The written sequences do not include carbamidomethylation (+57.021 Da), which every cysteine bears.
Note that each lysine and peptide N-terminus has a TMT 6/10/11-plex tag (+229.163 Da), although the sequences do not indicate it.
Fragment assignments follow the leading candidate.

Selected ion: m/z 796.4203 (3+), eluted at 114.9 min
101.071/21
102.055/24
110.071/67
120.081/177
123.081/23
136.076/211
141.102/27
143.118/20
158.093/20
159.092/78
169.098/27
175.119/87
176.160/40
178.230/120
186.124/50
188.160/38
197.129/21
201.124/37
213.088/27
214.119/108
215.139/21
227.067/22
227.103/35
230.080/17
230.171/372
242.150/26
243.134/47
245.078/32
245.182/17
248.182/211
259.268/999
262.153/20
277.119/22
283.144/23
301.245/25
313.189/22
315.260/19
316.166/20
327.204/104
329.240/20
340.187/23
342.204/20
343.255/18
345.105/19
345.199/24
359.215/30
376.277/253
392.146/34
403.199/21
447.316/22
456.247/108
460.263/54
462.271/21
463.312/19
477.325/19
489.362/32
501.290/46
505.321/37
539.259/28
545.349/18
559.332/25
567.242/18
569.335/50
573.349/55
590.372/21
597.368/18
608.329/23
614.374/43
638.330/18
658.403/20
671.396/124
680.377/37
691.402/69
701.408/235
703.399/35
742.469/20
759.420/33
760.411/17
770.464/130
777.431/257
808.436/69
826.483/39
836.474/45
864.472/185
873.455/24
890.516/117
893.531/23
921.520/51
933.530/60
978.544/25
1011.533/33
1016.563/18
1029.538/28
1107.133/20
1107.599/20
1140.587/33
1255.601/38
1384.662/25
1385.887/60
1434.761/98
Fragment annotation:
  175.119 y1
  262.153 y2
  462.271 y4
  680.377 y6
  777.431 y7
  890.516 y8
  359.215 b1
  460.263 b2
  573.349 b3
  701.408 b4
  864.472 b5
  1011.533 b6
  1140.587 b7
  1255.601 b8
  1384.662 b9
  158.093 y1-NH3
  759.420 y7-H2O
  760.411 y7-NH3
  545.349 a3
  836.474 a5
  316.166 internal PAF
  392.146 internal FED
  403.199 internal PAFS
  101.071 immonium Q
  102.055 immonium E
  120.081 immonium F
  136.076 immonium Y
  230.171 intact tag
ID: ETLQYFEDEILPAFSISR
Est. probability: 90%
Modified residues: only the fixed ones
Precursor error: +5.5 ppm
Explained intensity: 35%
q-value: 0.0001
Organism: Bacillus subtilis

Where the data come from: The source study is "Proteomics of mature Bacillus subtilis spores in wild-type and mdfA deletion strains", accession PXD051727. The biological source of the sample is Bacillus subtilis PY79. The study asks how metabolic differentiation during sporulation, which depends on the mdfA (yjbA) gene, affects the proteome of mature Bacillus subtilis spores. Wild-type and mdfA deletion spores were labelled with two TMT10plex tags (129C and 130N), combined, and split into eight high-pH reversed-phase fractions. Experimental condition: strain: PY79; material: mature spores; extract: high pH reversed-phase peptide fraction; fraction: 4. Peptides were generated by digestion with trypsin. Data acquired on Orbitrap Fusion.